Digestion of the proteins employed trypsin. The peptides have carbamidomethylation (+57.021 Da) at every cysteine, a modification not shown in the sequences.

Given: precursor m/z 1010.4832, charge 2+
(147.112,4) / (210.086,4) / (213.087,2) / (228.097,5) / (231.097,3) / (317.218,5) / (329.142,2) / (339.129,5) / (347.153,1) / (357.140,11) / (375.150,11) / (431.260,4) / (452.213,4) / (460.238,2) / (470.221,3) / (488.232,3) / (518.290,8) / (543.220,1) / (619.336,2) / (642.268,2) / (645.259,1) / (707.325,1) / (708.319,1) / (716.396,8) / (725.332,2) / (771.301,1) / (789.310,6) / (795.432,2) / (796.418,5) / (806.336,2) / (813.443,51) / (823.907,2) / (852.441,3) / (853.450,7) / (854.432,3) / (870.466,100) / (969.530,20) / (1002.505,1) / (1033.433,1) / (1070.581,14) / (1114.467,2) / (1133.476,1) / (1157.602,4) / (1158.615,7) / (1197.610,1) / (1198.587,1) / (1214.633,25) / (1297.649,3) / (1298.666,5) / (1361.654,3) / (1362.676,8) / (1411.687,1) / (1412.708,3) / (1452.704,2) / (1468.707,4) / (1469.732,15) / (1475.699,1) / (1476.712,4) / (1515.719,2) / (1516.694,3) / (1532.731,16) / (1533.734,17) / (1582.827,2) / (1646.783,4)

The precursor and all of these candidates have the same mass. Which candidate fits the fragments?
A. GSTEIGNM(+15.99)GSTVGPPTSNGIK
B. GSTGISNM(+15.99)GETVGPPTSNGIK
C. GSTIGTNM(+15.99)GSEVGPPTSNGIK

A, peptide GSTEIGNM(+15.99)GSTVGPPTSNGIK. Matching b and y ions: 18 for A, 10 for B and 9 for C.

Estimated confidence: almost certain, 99%
Assigned peaks: y1 = 147.112, int TE-18 = 213.087, b3-18 = 228.097, int TE = 231.097, y3 = 317.218, a4 = 347.153, b4-18 = 357.140, b4 = 375.150, y4 = 431.260, a5 = 460.238, b5-18 = 470.221, b5 = 488.232, y5 = 518.290, y6 = 619.336, b7-17 = 642.268, y7 = 716.396, b8-17 = 789.310, y8-18 = 795.432, y8-17 = 796.418, b8 = 806.336, y8 = 813.443, y9 = 870.466, y10 = 969.530, b11-18 = 1033.433, y11 = 1070.581, b12-17 = 1133.476, y12 = 1157.602, y13-17 = 1197.610, y13 = 1214.633, y14 = 1361.654, y15 = 1475.699, y16-17 = 1515.719, y16 = 1532.731, y16 13C = 1533.734